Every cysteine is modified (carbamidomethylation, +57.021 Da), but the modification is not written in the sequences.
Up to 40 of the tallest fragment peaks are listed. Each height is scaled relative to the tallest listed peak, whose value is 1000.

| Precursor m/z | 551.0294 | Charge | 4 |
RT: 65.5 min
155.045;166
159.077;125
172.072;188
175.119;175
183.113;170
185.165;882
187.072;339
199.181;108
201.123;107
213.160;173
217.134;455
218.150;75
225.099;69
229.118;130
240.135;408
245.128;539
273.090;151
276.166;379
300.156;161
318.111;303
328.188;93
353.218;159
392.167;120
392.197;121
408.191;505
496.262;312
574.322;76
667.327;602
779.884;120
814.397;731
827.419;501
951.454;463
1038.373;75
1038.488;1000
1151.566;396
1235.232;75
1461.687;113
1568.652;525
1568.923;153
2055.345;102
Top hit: VLDAMLPFYISHFGNPHSR
P(correct): 0.99
Molecular formula: C102H149N27O26S; Theoretical neutral mass: 2200.0888 Da; Precursor mass error: -0.1 ppm; Bonds covered: 11 of 18
Annotated peaks: internal-DA-28 at 159.077; internal-GN at 172.072; y1 at 175.119; internal-IS-18 at 183.113; a2 at 185.165; internal-DA at 187.072; internal-IS at 201.123; b2 at 213.160; internal-SH at 225.099; internal-LD at 229.118; y2-17 at 245.128; internal-LDA at 300.156; internal-DAM at 318.111; b3 at 328.188; internal-PFY at 408.191; y4 at 496.262; y6 at 667.327; y13^2 at 779.884; y7 at 814.397; y14-18^2 at 827.419; y8 at 951.454; y9 at 1038.488; y10 at 1151.566; y12 at 1461.687

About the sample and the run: Material from Schistosoma mansoni was analysed. Adult worms perfused from mice at 45 days, fixed in RNAlater, microdissected; sonicated, RapiGest denaturation, reduction/alkylation, trypsin digestion; nano-LC-MS/MS DDA on Q Exactive HF, Orbitrap Fusion (CID/HCD) or Q Exactive (geLC). Recorded for this sample: material: esophageal fragment; time: adult, 45 days after mouse infection. The peptides come from proteins digested with trypsin.